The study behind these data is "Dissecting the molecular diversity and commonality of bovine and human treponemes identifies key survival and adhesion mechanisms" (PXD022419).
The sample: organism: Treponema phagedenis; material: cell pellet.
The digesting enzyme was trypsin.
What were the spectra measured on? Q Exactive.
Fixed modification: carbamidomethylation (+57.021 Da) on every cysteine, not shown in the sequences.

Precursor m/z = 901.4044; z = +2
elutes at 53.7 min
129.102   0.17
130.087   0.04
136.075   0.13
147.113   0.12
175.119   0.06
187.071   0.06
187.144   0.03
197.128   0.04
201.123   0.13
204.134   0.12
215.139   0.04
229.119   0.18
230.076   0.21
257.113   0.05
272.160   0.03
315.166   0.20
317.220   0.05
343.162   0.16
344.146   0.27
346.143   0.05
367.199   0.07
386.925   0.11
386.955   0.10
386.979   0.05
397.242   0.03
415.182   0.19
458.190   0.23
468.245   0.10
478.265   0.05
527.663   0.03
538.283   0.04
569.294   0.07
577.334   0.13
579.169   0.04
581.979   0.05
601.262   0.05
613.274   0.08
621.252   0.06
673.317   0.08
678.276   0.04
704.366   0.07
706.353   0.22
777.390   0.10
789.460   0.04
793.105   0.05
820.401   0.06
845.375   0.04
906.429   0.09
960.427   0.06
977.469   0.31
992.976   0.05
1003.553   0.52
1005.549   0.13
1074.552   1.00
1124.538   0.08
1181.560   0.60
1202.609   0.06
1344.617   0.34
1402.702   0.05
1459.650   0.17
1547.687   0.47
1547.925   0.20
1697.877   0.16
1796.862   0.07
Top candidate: [+43.0058]-ADIDYGFAEAHTTYGK [0.90]
PTMs: carbamylation on the N-terminus | Monoisotopic mass: 1800.7955 Da | Mass error: -0.7 ppm | Share of listed intensity explained: 49% | Bonds covered: 14 of 15 | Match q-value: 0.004 | Observed mass: 1800.794 Da | Order not shown by the fragments: A1-D2
Fragment ions:
  1181.560 y11
  1344.617 y12
  977.469 y9
  344.146 int DID
  458.190 b4
  706.353 y6
  230.076 b2
  315.166 a3
  229.119 int DI
  129.102 y1-H2O
  1459.650 y13
  343.162 b3
  201.123 int DI-CO
  136.075 immonium Y
  147.113 y1
  204.134 y2
  468.245 y4
  777.390 y7
  906.429 y8
  1124.538 y10
  367.199 y3
  569.294 y5
  621.252 b5
  678.276 b6
  130.087 y1-NH3